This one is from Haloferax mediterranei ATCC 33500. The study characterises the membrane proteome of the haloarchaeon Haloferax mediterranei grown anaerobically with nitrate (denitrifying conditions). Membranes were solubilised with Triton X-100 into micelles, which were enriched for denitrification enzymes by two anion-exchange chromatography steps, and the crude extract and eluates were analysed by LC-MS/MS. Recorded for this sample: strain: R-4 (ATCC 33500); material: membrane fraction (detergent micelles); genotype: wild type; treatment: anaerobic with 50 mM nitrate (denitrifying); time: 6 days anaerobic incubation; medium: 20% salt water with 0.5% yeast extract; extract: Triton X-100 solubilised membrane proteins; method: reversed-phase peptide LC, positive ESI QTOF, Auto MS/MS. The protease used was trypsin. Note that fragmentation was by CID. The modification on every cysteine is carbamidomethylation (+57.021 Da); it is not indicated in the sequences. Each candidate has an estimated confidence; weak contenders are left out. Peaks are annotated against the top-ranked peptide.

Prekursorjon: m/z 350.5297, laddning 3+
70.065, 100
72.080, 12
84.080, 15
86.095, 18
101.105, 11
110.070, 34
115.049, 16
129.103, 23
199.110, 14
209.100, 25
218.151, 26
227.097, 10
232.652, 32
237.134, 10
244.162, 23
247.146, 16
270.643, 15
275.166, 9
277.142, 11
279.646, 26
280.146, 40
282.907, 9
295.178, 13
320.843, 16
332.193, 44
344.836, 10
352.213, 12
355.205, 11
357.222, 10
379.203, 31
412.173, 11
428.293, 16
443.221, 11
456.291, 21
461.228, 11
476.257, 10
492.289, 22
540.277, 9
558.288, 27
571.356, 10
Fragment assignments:
y2 +AK: 218.151
y3 +G: 275.166
y4 +G: 332.193
y5 +E: 461.228
y6 +P: 558.288
y6++: 279.646
b4: 379.203
b5 +I: 492.289
b6++ +P: 295.178
y1-H2O: 129.103
y5-H2O: 443.221
y6-H2O: 540.277
y6-H2O++: 270.643
internal GG: 115.049
internal AH: 209.100
internal HV: 237.134
immonium P: 70.065
immonium V: 72.080
immonium K-NH3: 84.080
immonium L/I: 86.095
immonium K: 101.105
immonium H: 110.070
Shortlist:
- AAHVIPEGGAK (99%)
PTMs: none
Elemental formula: C46H76N14O14
Calculated monoisotopic mass: 1048.5665 Da
Intensity explained: 64%
Cleavages seen: 6 of 10
Organism: Haloferax mediterranei
Stretches of unproven order: A1-V4, A10-K11